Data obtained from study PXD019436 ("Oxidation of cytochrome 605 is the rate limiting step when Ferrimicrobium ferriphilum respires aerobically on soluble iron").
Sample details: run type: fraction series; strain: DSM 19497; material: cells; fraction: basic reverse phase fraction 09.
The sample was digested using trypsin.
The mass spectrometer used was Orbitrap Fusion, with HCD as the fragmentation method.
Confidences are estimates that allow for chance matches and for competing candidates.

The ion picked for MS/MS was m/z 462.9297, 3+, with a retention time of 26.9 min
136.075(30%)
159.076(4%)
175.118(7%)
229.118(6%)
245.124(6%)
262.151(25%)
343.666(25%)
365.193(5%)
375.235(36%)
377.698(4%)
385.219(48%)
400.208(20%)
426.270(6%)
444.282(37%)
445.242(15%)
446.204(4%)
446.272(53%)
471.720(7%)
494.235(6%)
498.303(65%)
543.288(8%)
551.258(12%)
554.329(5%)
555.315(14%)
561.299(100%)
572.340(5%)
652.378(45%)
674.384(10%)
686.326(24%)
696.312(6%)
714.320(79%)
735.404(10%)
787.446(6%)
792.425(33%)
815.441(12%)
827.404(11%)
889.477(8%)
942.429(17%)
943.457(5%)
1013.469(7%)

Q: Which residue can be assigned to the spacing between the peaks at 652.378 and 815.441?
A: A gap of 163.063 fits tyrosine (Y), residue mass 163.063.

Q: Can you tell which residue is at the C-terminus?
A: Lysine (K)

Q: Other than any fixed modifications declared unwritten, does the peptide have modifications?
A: Modifications to report: none.

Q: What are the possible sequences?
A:
#1 RLDLPGYQPTVK | 0.99

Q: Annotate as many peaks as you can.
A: 498.30 = b4 | 385.22 = b3 | 652.38 = b6 | 444.28 = y4 | 792.43 = y7 | 136.08 = imm Y | 445.24 = y8 2+ | 555.32 = y5-NH3 | 815.44 = b7 | 735.40 = y6 | 889.48 = y8 | 787.45 = a7 | 229.12 = int LD | 426.27 = y4-H2O | 554.33 = y5-H2O | 572.34 = y5 | 446.20 = int PGYQ
Further peaks fit a co-eluting peptide: AGVHEGYLDALSR (3+), giving 175.12 = y1 | 262.15 = y2 | 365.19 = b4 | 375.24 = y3 | 446.27 = y4 | 494.24 = b5 | 551.26 = b6 | 561.30 = y5 | 674.38 = y6 | 714.32 = b7 | 827.40 = b8 | 942.43 = b9 | 1013.47 = b10